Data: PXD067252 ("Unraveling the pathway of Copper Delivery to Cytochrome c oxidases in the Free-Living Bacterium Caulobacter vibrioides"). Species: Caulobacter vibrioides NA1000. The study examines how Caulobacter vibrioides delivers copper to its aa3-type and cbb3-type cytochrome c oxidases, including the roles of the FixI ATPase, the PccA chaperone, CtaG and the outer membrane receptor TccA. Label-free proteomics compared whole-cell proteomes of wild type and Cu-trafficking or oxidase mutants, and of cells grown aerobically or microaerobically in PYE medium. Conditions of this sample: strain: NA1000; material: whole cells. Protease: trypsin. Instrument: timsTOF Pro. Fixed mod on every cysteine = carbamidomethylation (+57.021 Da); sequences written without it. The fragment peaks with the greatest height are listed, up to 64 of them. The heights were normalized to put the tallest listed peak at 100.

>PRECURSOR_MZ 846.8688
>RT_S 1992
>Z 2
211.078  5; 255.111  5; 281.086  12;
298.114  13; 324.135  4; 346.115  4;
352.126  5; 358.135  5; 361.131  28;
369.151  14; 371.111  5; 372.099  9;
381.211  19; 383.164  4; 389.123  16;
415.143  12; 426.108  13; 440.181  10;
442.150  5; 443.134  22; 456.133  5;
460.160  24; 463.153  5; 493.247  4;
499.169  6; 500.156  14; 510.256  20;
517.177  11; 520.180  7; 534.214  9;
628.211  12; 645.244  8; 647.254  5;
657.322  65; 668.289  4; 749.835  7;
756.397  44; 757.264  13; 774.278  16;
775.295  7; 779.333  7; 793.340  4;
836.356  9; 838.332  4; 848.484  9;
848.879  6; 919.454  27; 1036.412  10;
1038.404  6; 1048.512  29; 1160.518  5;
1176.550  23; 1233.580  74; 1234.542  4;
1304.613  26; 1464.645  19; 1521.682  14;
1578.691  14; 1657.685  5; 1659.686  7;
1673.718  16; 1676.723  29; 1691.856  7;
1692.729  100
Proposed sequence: NGGCAGQEYVFEYAK
How sure: 0.99
Mods: only the fixed ones; Calculated monoisotopic mass: 1691.7250 Da; Mass error: -1.1 ppm; Intensity explained: 72%; Cleavages seen: 12 of 14; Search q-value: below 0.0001; Taxon: Caulobacter vibrioides; Residues the ladder does not order: Y13-K15
Assignments: y3 at 381.211, y4 at 510.256, y5 at 657.322, y6 at 756.397, y7 at 919.454, y8 at 1048.512, y9 at 1176.550, y10 at 1233.580, y11 at 1304.613, y12 at 1464.645, y13 at 1521.682, y14 at 1578.691, b4 at 389.123, b5 at 460.160, b6 at 517.177, b7 at 645.244, b8 at 774.278, b10 at 1036.412, b4-H2O at 371.111, b4-NH3 at 372.099, b5-H2O at 442.150, b5-NH3 at 443.134, b6-H2O at 499.169, b6-NH3 at 500.156, b7-NH3 at 628.211, b8-NH3 at 757.264, a4 at 361.131, p at 1692.729, GGCA internal at 346.115, FEY internal at 440.181